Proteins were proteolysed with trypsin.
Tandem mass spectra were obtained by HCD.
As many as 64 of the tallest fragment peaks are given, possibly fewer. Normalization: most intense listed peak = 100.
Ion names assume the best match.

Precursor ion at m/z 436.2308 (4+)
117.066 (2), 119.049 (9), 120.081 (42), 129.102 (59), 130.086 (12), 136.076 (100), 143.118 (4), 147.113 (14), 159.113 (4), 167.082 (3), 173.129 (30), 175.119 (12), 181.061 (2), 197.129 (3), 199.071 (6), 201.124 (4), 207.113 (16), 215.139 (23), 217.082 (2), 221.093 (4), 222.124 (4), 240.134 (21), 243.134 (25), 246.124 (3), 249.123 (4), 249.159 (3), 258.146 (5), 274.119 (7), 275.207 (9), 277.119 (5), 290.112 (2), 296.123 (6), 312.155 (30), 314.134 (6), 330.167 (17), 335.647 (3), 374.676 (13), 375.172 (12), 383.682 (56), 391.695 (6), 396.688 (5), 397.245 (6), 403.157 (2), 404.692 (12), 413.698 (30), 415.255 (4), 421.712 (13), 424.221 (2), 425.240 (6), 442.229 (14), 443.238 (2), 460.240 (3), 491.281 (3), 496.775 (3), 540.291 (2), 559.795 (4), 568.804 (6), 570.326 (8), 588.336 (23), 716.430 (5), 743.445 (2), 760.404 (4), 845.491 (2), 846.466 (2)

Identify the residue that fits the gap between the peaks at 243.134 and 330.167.
A residue mass of 87.032, that of serine (S), matches the observed gap of 87.033.

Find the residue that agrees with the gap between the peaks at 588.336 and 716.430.
A residue mass of 128.095, that of lysine (K), matches the observed gap of 128.094.

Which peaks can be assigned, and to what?
y1 +K	147.113
y2 +K	275.207
y4 +SE	491.281
y5 +P	588.336
y6 +K	716.430
y8^2 +FE	496.775
y9^2 +S	540.291
y10^2 +G	568.804
b2 +LE	243.134
b3 +S	330.167
y1-18	129.102
y1-17	130.086
y5-18	570.326
y10-18^2	559.795
b3-18	312.155
b4-18	425.240
a2	215.139
internal SI-28	173.129
internal ES-18	199.071
internal SI	201.124
internal ES	217.082
internal YG	221.093
internal EK-18	240.134
internal FE-28	249.123
internal EK	258.146
internal FE	277.119
internal PSE-18	296.123
internal PSE	314.134
internal EKPS	442.229
imm. F	120.081
imm. Y	136.076

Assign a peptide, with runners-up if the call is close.
LESIYGSFEKPSEKK - confident

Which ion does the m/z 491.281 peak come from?
m/z 491.281, ion y4, the last 4 residues (SEKK), charge 1+.

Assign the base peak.
m/z 136.076: imm. Y, the immonium ion of tyrosine.

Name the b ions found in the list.
b2 and b3.